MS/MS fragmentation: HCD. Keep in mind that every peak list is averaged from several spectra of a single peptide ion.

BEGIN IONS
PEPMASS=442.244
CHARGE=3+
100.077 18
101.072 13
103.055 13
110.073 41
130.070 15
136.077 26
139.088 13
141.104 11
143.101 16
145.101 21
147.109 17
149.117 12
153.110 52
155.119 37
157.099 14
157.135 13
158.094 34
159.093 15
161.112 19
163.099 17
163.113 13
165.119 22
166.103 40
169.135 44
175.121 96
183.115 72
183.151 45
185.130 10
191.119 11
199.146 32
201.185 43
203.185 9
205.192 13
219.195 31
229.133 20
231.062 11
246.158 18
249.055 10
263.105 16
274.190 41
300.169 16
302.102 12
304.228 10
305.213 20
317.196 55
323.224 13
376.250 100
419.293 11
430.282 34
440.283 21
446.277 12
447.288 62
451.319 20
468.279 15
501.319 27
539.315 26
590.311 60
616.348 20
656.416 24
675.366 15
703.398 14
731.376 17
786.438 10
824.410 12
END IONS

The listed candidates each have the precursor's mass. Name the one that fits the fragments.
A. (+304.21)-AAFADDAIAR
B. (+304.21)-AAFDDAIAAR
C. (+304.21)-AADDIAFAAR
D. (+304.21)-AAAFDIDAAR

Answer: B

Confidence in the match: very high
Labelled peaks:
175.12	y1
246.16	y2
317.20	y3
430.28	y4
501.32	y5
616.35	y6
731.38	y7
376.25	b1
447.29	b2
824.41	b5
158.09	y1-NH3
229.13	y2-NH3
300.17	y3-NH3
419.29	a2
302.10	int. DDA
305.21	cleaved tag